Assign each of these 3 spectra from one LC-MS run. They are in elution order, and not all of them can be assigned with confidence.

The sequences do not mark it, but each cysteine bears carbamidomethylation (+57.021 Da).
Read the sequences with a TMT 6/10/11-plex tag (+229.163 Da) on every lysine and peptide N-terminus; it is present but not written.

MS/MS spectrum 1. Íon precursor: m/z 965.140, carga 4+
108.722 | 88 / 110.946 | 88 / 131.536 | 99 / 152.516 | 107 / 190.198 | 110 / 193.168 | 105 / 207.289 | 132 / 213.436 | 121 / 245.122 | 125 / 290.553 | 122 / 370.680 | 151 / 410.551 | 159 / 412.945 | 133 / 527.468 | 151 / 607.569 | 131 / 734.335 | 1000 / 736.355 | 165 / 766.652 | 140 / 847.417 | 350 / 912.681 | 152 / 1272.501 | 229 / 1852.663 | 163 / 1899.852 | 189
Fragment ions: b4 (734.335), y6 (736.355), b5 (847.417)
Putative IDs:
  TCQDINECETTNECREDEM[Oxidation]CWNYHGGFR with an M+1 precursor (confidence 60%)
  another sequence or form (confidence 40%)
Precursor neutral mass: 3856.531 Da (M+1 peak)

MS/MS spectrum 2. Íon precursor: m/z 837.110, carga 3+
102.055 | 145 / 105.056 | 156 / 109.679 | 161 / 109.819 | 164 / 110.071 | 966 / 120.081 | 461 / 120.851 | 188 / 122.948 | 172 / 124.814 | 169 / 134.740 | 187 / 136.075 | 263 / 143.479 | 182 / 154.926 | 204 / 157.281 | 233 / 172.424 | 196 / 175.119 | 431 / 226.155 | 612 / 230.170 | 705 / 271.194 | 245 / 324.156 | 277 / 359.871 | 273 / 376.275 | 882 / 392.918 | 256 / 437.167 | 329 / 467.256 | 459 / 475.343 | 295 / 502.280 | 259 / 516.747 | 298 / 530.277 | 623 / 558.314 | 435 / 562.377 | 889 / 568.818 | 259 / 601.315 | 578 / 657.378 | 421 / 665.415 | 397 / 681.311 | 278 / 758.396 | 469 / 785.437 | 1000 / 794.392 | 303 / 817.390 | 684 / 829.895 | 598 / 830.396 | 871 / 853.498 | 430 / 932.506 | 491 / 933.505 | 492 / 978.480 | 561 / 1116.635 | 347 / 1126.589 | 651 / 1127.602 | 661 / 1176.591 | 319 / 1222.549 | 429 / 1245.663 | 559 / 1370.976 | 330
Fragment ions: imm E (102.055), imm H (110.071), imm F (120.081), imm Y (136.075), intact tag (230.170), y1 (376.275), int GSEY (437.167), y2 (475.343), y3 (562.377), b4 (657.378), b5 (785.437), y5 (853.498), b6 (932.506), b6 iso1 (933.505), b8 (1116.635), y8 (1126.589), y8 iso1 (1127.602), b9 (1245.663)
Putative IDs:
  AQVEQFLAEHGSEYQSVK with an M+1 precursor (confidence 98%)
Modifications: only the fixed ones | Calculated mass: 2507.3062 Da | Precursor neutral mass: 2508.308 Da (M+1 peak)

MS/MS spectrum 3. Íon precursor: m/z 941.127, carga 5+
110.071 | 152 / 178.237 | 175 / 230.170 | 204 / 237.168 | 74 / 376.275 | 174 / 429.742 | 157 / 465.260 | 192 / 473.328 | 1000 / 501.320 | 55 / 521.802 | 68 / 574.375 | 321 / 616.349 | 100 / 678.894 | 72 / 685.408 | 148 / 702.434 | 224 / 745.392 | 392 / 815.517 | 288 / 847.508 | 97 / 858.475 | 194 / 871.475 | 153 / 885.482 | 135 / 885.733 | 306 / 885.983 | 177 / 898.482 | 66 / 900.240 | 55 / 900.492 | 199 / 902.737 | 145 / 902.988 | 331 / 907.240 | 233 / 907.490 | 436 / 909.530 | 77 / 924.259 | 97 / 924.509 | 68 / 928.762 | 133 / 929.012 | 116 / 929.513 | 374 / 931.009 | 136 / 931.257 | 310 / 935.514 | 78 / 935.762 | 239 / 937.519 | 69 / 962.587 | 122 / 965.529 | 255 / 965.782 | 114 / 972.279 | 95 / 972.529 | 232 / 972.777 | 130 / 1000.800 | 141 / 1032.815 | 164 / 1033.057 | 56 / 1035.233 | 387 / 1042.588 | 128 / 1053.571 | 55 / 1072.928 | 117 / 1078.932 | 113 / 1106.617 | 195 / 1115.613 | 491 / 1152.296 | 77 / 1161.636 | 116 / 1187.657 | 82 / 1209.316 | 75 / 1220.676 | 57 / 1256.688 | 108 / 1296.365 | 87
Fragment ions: imm H (110.071), intact tag (230.170), y2 2+ (237.168), y1 (376.275), y2 (473.328), b3 (501.320), y3 (574.375), b4 (616.349), y10 2+ (678.894), y4-NH3 (685.408), y4 (702.434), b5 (745.392), y5 (815.517), b17 3+ (847.508), b6 (858.475), b19 3+ (909.530), b7 (929.513), parent-NH3 5+ (937.519), y6 (962.587), b22 3+ (1035.233), b8 (1042.588), b23 3+ (1072.928), b24 3+ (1115.613), b27 3+ (1209.316), b10 (1256.688)
Putative IDs:
  SLADELALVDVLEDKLKGEMMDLQHGSLFLQTPK with an M+1 precursor (confidence 98%)
Modifications: only the fixed ones | Calculated mass: 4699.5992 Da | Precursor neutral mass: 4700.599 Da (M+1 peak)

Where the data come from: The sample was taken from Felis catus. Experimental condition: material: kidney medulla. The protease used was trypsin. What were the spectra measured on? Orbitrap Fusion Lumos.